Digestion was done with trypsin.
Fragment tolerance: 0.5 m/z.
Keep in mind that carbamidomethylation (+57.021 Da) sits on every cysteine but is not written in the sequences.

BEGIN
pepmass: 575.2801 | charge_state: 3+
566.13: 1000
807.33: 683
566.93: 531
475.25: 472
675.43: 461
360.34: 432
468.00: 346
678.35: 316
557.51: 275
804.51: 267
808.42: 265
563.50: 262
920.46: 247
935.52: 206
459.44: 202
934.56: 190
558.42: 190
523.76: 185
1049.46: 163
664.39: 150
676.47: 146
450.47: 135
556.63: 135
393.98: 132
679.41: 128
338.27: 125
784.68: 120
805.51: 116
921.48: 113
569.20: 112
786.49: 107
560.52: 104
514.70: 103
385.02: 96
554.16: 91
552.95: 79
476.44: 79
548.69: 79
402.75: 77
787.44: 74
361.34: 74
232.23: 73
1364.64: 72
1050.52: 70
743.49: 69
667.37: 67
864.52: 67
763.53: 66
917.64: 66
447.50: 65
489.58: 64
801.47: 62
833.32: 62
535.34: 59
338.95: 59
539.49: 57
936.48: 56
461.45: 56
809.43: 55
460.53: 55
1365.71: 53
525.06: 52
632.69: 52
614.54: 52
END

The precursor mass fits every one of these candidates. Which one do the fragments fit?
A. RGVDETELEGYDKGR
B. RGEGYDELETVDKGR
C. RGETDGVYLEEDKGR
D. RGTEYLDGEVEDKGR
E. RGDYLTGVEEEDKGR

Candidate B: RGEGYDELETVDKGR. Matched b and y ions by option: 9 for A, 19 for B, 6 for C, 6 for D and 7 for E.

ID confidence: near certain
Peak annotations: b7+ (807.33) | y4+ (475.25) | y6+ (675.43) | y3+ (360.34) | b6+ (678.35) | y7+ (804.51) | b7+ 13C (808.42) | b8+ (920.46) | y8++ (459.44) | y9++ (523.76) | b9+ (1049.46) | y6+ 13C (676.47) | y8-H2O++ (450.47) | y7-H2O++ (393.98) | b6+ 13C (679.41) | y6++ (338.27) | y14++ (784.68) | y7+ 13C (805.51) | b8+ 13C (921.48) | y7-H2O+ (786.49) | y4+ 13C (476.44) | y7++ (402.75) | y3+ 13C (361.34) | y2+ (232.23) | b12+ (1364.64) | b9+ 13C (1050.52) | y8+ (917.64) | a5+ (535.34) | b12+ 13C (1365.71)